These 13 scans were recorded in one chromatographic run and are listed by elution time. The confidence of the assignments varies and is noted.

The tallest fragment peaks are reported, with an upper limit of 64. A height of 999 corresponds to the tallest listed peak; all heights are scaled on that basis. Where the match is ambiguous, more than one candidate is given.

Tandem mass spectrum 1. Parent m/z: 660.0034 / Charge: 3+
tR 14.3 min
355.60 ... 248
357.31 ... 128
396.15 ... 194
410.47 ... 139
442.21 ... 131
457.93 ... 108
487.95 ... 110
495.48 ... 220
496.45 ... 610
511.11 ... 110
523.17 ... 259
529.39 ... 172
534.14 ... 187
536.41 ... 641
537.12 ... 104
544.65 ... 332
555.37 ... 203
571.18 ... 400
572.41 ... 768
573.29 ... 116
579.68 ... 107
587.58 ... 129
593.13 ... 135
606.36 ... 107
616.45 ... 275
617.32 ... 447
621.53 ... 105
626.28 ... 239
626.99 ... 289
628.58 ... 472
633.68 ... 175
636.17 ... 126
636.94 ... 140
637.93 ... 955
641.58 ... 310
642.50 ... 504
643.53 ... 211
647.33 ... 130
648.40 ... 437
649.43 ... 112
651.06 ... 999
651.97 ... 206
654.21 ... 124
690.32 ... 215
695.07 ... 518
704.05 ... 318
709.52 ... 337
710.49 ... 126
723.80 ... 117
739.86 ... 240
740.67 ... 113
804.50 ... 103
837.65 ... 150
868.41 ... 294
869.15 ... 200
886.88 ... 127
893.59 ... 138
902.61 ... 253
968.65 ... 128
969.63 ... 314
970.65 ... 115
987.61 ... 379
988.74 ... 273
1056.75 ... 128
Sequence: ELEKRPYAPGQHGPNQ[Deamidated]R
Estimated confidence: 35%
Alternative assignments: ELEKRPYAPGQHGPN[Deamidated]QR (15%)
The peaks do not settle the modification site.
Ions assigned, assuming the first: 572.41: y5, 709.52: y6 +H, 837.65: y7 +Q, 496.45: y9^2 +PG, 536.41: y14^3, 617.32: y16^3 +LE, 987.61: b8, 571.18: b10^2 +PG, 704.05: b12^2 +QH, 902.61: b16^2, 555.37: y5-17, 695.07: b12-18^2, 654.21: prec-18^3, 573.29: y5 isotope, 710.49: y6 isotope, 988.74: b8 isotope

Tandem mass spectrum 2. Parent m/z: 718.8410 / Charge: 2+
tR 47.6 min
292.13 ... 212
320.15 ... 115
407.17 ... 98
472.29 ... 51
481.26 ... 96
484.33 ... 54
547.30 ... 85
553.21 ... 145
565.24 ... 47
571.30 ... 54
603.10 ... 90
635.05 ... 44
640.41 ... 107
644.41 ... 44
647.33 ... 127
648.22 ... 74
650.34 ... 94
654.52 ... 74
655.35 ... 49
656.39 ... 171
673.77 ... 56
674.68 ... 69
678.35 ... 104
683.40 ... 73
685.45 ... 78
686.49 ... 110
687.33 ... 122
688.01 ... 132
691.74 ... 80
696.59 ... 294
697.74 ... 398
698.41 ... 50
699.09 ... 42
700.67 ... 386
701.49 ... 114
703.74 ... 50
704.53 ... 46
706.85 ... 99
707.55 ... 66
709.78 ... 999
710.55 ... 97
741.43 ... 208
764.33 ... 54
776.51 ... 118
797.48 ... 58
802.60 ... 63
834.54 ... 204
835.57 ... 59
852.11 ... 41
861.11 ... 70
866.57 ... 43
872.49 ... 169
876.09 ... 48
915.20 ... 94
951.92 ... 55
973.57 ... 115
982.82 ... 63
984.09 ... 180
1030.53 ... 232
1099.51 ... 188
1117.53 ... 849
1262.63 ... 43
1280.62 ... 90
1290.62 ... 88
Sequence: [Carbamidomethyl]-VYSGTMTSGSYVK
Estimated confidence: 85%
Alternative assignments: none close
Chemical formula: C62H97N15O22S; Species: Staphylococcus aureus
Ions assigned: 553.21: y5, 640.41: y6 +S, 741.43: y7 +T, 872.49: y8 +M, 973.57: y9 +T, 1030.53: y10 +G, 1117.53: y11 +S, 1280.62: y12 +Y, 320.15: b2 +[Carbamidomethyl]-VY, 407.17: b3 +S, 565.24: b5 +GT, 797.48: b7 +MT, 1290.62: b12, 1099.51: y11-18, 547.30: b5-18, 678.35: b6-18, 866.57: b8-18, 292.13: a2, 709.78: prec-18^2

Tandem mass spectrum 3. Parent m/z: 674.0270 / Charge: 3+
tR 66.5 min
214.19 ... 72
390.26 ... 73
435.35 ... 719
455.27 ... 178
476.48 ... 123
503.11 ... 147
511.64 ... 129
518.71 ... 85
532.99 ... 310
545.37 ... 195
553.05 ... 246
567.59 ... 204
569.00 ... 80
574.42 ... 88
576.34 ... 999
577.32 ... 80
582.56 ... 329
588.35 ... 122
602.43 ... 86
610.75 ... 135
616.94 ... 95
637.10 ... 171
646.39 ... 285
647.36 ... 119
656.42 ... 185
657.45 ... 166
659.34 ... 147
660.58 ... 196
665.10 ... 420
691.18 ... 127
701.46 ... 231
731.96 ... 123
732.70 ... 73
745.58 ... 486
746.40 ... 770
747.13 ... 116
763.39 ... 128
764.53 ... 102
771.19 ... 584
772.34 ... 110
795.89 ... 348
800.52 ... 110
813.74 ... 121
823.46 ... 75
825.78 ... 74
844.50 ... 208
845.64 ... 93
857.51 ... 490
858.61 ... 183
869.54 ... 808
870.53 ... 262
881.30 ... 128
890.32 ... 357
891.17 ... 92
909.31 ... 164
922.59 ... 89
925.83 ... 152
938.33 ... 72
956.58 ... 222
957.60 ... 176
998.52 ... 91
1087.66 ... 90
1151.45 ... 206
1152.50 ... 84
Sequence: [Carbamidomethyl]-LAEEKGHEIVGVIENTPK
Estimated confidence: 75%
Alternative assignments: none close
Ions assigned: 588.35: y5, 701.46: y6 +I, 800.52: y7 +V, 857.51: y8 +G, 956.58: y9 +V, 825.78: y15^2, 890.32: y16^2 +E, 925.83: y17^2 +A, 476.48: b8^2, 532.99: b9^2 +I, 582.56: b10^2 +V, 610.75: b11^2 +G, 660.58: b12^2 +V, 214.19: a2, 858.61: y8 isotope

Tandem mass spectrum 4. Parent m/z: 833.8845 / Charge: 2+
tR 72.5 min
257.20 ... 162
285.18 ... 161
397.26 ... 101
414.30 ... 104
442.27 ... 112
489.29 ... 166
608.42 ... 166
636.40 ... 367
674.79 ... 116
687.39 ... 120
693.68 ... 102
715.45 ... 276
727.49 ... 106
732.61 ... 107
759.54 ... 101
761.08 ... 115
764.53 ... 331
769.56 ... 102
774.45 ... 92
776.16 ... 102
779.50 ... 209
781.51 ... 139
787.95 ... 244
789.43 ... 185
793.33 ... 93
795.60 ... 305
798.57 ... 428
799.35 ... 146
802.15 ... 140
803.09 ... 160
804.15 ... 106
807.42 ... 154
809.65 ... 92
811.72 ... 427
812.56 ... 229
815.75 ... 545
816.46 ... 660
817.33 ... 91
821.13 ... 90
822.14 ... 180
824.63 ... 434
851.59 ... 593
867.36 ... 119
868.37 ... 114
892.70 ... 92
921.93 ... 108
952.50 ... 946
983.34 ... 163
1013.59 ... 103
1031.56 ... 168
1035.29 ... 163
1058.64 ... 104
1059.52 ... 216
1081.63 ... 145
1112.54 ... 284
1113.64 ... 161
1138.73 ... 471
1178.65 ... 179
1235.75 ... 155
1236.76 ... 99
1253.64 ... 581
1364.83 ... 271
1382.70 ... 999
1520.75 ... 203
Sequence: [Carbamidomethyl]-NLEDGETSQFDNLK
Estimated confidence: 60%
Alternative assignments: none close
Ions assigned: 489.29: y4, 636.40: y5 +F, 764.53: y6 +Q, 851.59: y7 +S, 952.50: y8 +T, 1081.63: y9 +E, 1138.73: y10 +G, 1253.64: y11 +D, 1382.70: y12 +E, 285.18: b2 +[Carbamidomethyl]-NL, 414.30: b3 +E, 715.45: b6 +DGE, 816.46: b7 +T, 1031.56: b9 +SQ, 1178.65: b10 +F, 1520.75: b13 +DNL, 397.26: b3-17, 1013.59: b9-18, 257.20: a2, 687.39: a6, 824.63: prec-18^2, 817.33: b7 isotope

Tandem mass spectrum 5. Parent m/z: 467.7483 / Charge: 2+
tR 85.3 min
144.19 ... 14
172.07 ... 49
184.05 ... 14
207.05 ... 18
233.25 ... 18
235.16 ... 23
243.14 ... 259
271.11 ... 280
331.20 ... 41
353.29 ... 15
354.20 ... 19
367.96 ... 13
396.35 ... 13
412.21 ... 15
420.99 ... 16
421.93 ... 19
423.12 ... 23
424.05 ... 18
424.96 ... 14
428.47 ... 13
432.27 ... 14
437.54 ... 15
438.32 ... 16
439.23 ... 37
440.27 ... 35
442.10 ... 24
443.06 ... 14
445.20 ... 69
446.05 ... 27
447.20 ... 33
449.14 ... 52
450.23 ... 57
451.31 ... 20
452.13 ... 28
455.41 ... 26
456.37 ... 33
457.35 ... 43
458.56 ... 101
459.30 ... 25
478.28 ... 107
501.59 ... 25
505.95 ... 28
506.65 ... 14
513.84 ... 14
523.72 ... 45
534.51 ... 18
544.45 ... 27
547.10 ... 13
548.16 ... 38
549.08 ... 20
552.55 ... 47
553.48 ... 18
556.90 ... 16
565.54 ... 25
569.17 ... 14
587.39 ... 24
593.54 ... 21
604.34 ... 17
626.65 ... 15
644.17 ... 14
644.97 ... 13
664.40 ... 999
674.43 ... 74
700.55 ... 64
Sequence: [Carbamidomethyl]-NVWFGVR
Estimated confidence: 85%
Alternative assignments: none close
Chemical formula: C44H63N13O10; Species: Staphylococcus aureus
Ions assigned: 331.20: y3 +GVR, 478.28: y4 +F, 664.40: y5 +W, 172.07: b1 +[Carbamidomethyl]-N, 271.11: b2 +V, 457.35: b3 +W, 439.23: b3-18, 243.14: a2, 458.56: prec-18^2

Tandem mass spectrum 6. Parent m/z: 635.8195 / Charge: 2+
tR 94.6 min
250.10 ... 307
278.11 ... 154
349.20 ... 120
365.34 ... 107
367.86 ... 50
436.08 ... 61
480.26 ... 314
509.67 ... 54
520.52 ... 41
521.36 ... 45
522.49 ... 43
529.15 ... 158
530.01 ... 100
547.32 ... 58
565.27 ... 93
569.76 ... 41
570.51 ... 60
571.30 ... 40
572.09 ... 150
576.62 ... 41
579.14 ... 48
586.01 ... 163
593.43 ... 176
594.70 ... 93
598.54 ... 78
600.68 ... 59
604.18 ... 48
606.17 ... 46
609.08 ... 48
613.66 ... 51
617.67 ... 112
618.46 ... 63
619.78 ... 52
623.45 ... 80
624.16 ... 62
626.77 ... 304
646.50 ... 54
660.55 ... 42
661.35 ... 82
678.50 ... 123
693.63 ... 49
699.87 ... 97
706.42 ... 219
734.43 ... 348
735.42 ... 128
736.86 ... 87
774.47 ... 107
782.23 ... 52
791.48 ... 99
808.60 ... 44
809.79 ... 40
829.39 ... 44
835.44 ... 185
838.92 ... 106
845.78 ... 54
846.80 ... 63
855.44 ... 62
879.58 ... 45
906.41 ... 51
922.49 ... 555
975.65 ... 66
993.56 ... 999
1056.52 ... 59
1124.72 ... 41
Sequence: [Carbamidomethyl]-GYASELIDFAK
Estimated confidence: 80%
Alternative assignments: none close
Ions assigned: 365.34: y3 +FAK, 480.26: y4 +D, 593.43: y5 +I, 706.42: y6 +L, 835.44: y7 +E, 922.49: y8 +S, 993.56: y9 +A, 278.11: b2 +[Carbamidomethyl]-GY, 349.20: b3 +A, 436.08: b4 +S, 565.27: b5 +E, 791.48: b7 +LI, 906.41: b8 +D, 975.65: y9-18, 547.32: b5-18, 250.10: a2, 626.77: prec-18^2

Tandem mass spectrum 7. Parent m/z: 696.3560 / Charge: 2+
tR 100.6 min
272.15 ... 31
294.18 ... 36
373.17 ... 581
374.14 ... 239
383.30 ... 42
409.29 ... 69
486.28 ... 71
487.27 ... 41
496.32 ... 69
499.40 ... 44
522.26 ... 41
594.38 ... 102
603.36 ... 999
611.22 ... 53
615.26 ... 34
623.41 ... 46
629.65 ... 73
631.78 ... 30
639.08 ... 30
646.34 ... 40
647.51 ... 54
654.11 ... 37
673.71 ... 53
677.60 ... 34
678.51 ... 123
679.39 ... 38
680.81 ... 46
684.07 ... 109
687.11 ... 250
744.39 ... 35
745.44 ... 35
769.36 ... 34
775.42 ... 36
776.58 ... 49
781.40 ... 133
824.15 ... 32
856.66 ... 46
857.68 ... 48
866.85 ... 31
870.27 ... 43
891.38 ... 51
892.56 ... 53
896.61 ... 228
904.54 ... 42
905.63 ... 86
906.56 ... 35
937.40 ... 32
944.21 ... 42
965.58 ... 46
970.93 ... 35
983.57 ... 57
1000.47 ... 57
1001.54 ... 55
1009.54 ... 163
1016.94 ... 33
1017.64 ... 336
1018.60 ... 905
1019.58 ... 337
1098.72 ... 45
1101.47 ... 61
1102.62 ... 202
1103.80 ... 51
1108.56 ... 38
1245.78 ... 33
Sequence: DAPVLN[Deamidated]GTTIDFK
Estimated confidence: 99%
Alternative assignments: none close
Chemical formula: C62H98N14O22
Ions assigned: 294.18: y2 +FK, 409.29: y3 +D, 522.26: y4 +I, 623.41: y5 +T, 781.40: y7 +GT, 896.61: y8 +N[Deamidated], 1009.54: y9 +L, 1108.56: y10 +V, 603.36: y11^2 +P, 383.30: b4, 496.32: b5 +L, 769.36: b8 +N[Deamidated]GT, 983.57: b10 +TI, 1098.72: b11 +D, 1245.78: b12 +F, 965.58: b10-18, 594.38: b6-17 or y11-18^2, 687.11: prec-18^2

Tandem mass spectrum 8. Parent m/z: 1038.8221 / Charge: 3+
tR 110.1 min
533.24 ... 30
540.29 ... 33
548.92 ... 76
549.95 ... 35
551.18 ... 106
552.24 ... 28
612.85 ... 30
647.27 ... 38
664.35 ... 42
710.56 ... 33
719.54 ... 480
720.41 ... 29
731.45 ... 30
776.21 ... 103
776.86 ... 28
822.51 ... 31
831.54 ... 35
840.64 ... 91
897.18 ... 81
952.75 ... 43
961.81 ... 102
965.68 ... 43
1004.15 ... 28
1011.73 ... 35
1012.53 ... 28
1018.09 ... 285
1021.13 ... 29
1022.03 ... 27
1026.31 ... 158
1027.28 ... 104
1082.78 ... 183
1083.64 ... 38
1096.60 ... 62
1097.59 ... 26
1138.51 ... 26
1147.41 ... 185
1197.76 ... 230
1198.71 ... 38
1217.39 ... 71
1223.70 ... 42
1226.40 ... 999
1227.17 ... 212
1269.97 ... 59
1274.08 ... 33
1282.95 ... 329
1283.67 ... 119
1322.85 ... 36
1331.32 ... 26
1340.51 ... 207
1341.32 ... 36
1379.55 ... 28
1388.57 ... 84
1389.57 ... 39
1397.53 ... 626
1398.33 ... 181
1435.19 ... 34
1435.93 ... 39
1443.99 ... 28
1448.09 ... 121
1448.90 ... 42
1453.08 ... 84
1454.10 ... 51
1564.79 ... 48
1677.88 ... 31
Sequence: [Carbamidomethyl]-YTNDLGTEIEEIEIPEDHLDRAEEAR
Estimated confidence: 80%
Alternative assignments: none close
Ions assigned: 731.45: y6, 1096.60: y9 +HLD, 548.92: y9^2, 1340.51: y11 +ED, 719.54: y12^2 +P, 776.21: y13^2 +I, 840.64: y14^2 +E, 897.18: y15^2 +I, 961.81: y16^2 +E, 1026.31: y17^2 +E, 1082.78: y18^2 +I, 1147.41: y19^2 +E, 1197.76: y20^2 +T, 1226.40: y21^2 +G, 1282.95: y22^2 +L, 1397.53: y24^2 +ND, 1448.09: y25^2 +T, 551.18: b4, 664.35: b5 +L, 822.51: b7 +GT, 1564.79: b13, 1677.88: b14 +I, 1435.19: b24^2, 647.27: b5-17, 1388.57: y24-18^2 or y24-17^2, 552.24: b4 isotope, 1097.59: y9 isotope, 1341.32: y11 isotope

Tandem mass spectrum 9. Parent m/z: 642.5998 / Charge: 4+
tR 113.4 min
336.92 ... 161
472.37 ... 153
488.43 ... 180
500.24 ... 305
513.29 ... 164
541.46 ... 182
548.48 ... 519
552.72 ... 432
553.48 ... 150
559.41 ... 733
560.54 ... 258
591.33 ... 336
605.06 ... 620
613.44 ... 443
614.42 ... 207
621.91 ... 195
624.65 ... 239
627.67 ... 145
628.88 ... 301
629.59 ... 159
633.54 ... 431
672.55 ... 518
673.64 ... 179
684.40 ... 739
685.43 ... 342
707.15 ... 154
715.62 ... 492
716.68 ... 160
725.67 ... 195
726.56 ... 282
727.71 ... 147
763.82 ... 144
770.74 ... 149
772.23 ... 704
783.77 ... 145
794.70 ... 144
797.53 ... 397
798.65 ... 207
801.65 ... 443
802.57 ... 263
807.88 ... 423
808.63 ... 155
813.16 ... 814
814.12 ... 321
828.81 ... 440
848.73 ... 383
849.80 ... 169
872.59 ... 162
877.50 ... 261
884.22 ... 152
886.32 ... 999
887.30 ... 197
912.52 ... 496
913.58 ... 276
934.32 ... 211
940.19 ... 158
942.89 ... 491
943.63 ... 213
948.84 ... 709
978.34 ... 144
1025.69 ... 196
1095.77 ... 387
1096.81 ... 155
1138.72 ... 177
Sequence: M[Oxidation]E[Dehydrated]LQLAIDLLNKEDAAELANKVK
Estimated confidence: 85%
Alternative assignments: none close
Chemical formula: C112H191N29O37S; Species: Staphylococcus aureus
Ions assigned: 488.43: y4, 559.41: y5 +A, 672.55: y6 +L, 336.92: y6^2, 801.65: y7 +E, 872.59: y8 +A, 943.63: y9 +A, 715.62: y13^2, 772.23: y14^2 +L, 828.81: y15^2 +L, 552.72: y15^3, 886.32: y16^2 +D, 591.33: y16^3, 942.89: y17^2 +I, 628.88: y17^3, 978.34: y18^2 +A, 770.74: y21^3 +LQL, 500.24: b4, 613.44: b5 +L, 684.40: b6 +A, 797.53: b7 +I, 912.52: b8 +D, 1138.72: b10 +LL, 813.16: b14^2, 848.73: b15^2 +A, 884.22: b16^2 +A, 948.84: b17^2 +E, 541.46: y5-18, 472.37: y9^2 or a4, 807.88: b22^3 or y22^3, 1025.69: b9 or y19-18^2, 560.54: y5 isotope, 614.42: b5 isotope, 673.64: y6 isotope, 685.43: b6 isotope, 798.65: b7 isotope, 802.57: y7 isotope, 913.58: b8 isotope

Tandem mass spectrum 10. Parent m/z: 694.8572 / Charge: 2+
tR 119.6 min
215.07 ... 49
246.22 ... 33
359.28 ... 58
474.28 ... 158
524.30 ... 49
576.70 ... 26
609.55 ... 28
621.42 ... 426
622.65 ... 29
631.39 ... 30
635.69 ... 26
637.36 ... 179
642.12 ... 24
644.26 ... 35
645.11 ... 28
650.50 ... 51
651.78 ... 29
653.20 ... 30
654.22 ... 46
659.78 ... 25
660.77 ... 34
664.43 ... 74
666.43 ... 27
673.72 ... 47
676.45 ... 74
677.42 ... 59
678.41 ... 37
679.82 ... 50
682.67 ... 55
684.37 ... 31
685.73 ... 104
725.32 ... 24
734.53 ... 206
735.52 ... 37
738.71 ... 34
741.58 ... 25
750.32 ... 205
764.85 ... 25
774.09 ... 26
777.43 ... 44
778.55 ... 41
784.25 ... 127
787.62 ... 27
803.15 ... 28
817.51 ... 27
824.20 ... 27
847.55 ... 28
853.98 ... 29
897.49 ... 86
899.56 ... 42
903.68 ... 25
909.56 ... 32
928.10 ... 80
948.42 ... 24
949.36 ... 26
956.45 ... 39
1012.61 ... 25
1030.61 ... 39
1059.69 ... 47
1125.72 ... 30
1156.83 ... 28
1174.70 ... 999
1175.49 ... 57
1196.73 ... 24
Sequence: TIDDD[Dehydrated]LLFDIAR
Estimated confidence: 40%
Alternative assignments: TIDD[Dehydrated]DLLFDIAR (40%); TID[Dehydrated]DDLLFDIAR (5%)
The peaks do not settle the modification site.
Species: Staphylococcus aureus
Ions assigned, assuming the first: 246.22: y2 +AR, 359.28: y3 +I, 474.28: y4 +D, 621.42: y5 +F, 734.53: y6 +L, 847.55: y7 +L, 1059.69: y9 +DD[Dehydrated], 1174.70: y10 +D, 1030.61: b9, 524.30: b5-18, 637.36: b6-18, 750.32: b7-18, 897.49: b8-18, 1012.61: b9-18, 1125.72: b10-18, 1196.73: b11-18, 685.73: prec-18^2, 735.52: y6 isotope

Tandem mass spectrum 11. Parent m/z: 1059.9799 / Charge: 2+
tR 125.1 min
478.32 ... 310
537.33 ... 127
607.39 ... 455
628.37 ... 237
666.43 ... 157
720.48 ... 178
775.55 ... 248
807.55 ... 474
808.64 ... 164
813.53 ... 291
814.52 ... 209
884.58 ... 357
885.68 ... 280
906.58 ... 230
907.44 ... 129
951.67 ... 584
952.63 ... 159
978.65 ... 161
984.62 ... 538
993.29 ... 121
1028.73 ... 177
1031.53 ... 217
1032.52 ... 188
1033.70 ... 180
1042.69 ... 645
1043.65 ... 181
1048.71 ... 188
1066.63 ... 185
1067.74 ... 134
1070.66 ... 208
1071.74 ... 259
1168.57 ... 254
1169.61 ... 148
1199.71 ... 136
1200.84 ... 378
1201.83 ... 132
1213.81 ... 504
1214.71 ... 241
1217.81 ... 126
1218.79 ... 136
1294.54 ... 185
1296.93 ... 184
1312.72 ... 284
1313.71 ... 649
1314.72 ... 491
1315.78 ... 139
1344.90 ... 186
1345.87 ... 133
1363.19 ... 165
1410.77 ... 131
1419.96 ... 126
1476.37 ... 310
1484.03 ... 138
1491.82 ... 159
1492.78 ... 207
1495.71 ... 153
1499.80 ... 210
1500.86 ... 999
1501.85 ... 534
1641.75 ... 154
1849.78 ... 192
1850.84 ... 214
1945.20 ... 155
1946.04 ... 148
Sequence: [Carbamidomethyl]-VLDNEM[Oxidation]MFDGSSIEGFVR
Estimated confidence: 60%
Alternative assignments: [Carbamidomethyl]-VLDNEMM[Oxidation]FDGSSIEGFVR (10%)
The peaks do not settle the modification site.
Ions assigned, assuming the first: 478.32: y4, 607.39: y5 +E, 720.48: y6 +I, 807.55: y7 +S, 951.67: y9 +GS, 1066.63: y10 +D, 1213.81: y11 +F, 1344.90: y12 +M, 1491.82: y13 +M[Oxidation], 1849.78: y16 +DNE, 628.37: b5, 775.55: b6 +M[Oxidation], 906.58: b7 +M, 1168.57: b9 +FD, 1312.72: b11 +GS, 1641.75: b14 +SIE, 1048.71: y10-18, 1294.54: b11-18, 1495.71: b13-17, 808.64: y7 isotope, 907.44: b7 isotope, 952.63: y9 isotope, 1067.74: y10 isotope, 1169.61: b9 isotope, 1214.71: y11 isotope, 1345.87: y12 isotope, 1850.84: y16 isotope

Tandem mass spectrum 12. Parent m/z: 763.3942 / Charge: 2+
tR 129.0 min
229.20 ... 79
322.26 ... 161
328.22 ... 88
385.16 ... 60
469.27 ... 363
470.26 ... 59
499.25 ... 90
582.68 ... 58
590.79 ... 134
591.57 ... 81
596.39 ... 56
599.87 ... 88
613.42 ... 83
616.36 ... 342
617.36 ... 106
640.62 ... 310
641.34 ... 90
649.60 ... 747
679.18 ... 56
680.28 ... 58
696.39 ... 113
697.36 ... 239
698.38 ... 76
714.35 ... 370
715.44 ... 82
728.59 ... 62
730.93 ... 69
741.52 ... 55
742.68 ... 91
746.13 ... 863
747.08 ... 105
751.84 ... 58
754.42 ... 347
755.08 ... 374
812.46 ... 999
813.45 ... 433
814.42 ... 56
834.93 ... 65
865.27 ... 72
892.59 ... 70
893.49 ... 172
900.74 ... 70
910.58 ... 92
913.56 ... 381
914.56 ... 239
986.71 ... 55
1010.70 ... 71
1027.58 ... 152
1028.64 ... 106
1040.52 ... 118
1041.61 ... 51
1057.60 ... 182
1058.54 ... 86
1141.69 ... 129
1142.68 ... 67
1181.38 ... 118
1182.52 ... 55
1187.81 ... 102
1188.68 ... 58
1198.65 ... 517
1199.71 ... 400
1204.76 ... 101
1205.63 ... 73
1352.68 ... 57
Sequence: DLVGNNTPVFFFR
Estimated confidence: 99%
Alternative assignments: none close
Chemical formula: C72H104N18O19
Ions assigned: 322.26: y2 +FR, 469.27: y3 +F, 616.36: y4 +F, 715.44: y5 +V, 812.46: y6 +P, 913.56: y7 +T, 1027.58: y8 +N, 1141.69: y9 +N, 1198.65: y10 +G, 599.87: y10^2, 649.60: y11^2 +V, 229.20: b2 +DL, 328.22: b3 +V, 385.16: b4 +G, 499.25: b5 +N, 613.42: b6 +N, 714.35: b7 +T, 910.58: b9 +PV, 1057.60: b10 +F, 1204.76: b11 +F, 596.39: b6-17, 696.39: b7-18, 892.59: b9-18, 893.49: b9-17, 1040.52: b10-17, 697.36: b7-17 or y5-18, 754.42: prec-18^2, 470.26: y3 isotope, 617.36: y4 isotope, 813.45: y6 isotope, 914.56: y7 isotope, 1028.64: y8 isotope, 1041.61: b10-17 isotope, 1058.54: b10 isotope, 1142.68: y9 isotope, 1199.71: y10 isotope, 1205.63: b11 isotope

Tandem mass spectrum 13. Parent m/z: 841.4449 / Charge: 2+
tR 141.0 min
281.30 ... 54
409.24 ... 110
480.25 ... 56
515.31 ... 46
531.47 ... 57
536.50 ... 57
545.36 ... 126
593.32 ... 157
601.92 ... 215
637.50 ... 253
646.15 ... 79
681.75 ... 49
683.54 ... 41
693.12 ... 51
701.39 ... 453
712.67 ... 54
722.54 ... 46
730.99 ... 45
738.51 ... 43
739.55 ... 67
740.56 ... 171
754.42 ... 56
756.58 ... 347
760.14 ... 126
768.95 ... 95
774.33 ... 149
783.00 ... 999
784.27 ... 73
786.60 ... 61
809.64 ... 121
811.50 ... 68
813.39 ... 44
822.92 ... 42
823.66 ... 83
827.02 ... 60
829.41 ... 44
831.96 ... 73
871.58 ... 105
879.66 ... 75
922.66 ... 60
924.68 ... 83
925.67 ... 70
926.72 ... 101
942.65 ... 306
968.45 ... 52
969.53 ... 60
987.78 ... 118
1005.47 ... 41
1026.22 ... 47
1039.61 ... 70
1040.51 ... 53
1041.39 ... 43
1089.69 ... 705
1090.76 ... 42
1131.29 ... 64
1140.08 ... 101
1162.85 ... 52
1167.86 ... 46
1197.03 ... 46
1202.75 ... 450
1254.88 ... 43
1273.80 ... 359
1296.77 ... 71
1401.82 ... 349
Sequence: [Carbamidomethyl]-KSIEQIDAFLAQYV
Estimated confidence: 55%
Alternative assignments: K[Carbamidomethyl]SIEQIDAFLAQYV (10%)
The peaks do not settle the modification site.
Ions assigned, assuming the first: 281.30: y2 +YV, 409.24: y3 +Q, 480.25: y4 +A, 593.32: y5 +L, 740.56: y6 +F, 811.50: y7 +A, 926.72: y8 +D, 1039.61: y9 +I, 1167.86: y10 +Q, 1296.77: y11 +E, 515.31: b4, 756.58: b6 +QI, 871.58: b7 +D, 942.65: b8 +A, 1089.69: b9 +F, 545.36: b9^2, 1202.75: b10 +L, 601.92: b10^2, 1273.80: b11 +A, 637.50: b11^2, 1401.82: b12 +Q, 701.39: b12^2, 783.00: b13^2 +Y, 722.54: y6-18, 738.51: b6-18, 739.55: b6-17, 924.68: b8-18, 1040.51: y9 isotope, 1090.76: b9 isotope

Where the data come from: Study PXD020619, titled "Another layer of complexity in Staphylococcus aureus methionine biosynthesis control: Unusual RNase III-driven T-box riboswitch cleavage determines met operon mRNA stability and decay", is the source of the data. This sample is of Staphylococcus aureus subsp. aureus str. Newman origin. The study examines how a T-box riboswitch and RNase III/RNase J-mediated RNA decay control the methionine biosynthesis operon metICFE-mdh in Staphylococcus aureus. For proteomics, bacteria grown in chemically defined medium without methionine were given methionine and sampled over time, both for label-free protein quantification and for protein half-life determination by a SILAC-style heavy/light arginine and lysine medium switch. The peptides come from proteins digested with trypsin. Fragmentation by CID. Fragment masses are of low resolution, good to about 0.5 m/z.